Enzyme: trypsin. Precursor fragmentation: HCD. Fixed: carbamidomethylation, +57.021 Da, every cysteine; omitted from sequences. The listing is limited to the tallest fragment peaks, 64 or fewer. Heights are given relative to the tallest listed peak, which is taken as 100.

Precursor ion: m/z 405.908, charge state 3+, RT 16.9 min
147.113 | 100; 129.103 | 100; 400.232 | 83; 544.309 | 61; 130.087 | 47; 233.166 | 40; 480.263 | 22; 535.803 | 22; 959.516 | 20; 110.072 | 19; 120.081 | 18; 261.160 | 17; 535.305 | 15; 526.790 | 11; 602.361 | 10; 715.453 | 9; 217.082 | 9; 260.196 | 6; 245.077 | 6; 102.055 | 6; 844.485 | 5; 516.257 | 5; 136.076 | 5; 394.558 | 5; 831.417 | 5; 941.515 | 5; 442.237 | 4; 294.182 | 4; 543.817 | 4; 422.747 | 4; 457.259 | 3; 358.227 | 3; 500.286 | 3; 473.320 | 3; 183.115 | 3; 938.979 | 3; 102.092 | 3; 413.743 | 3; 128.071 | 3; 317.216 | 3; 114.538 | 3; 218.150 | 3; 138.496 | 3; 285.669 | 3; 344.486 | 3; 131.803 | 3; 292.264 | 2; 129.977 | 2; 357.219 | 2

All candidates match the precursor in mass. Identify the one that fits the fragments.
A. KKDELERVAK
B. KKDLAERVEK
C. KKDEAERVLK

Answer: A
b and y ion matches: 14 for A, 8 for B and 11 for C.

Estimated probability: 99%
Annotated peaks:
imm. E 102.055
b2++ 129.103
y1-NH3+ 130.087
y1+ 147.113
internal DE-CO 217.082
y2+ 218.150
internal DE 245.077
y3+ 317.216
y6++ 358.227
precursor-NH3+++ 400.232
y7-H2O++ 413.743
y7++ 422.747
y4+ 473.320
y8++ 480.263
b9-NH3++ 526.790
b9++ 535.305
y9-NH3++ 535.803
y9++ 544.309
y5+ 602.361
y6+ 715.453
y7+ 844.485
y8-H2O+ 941.515
y8+ 959.516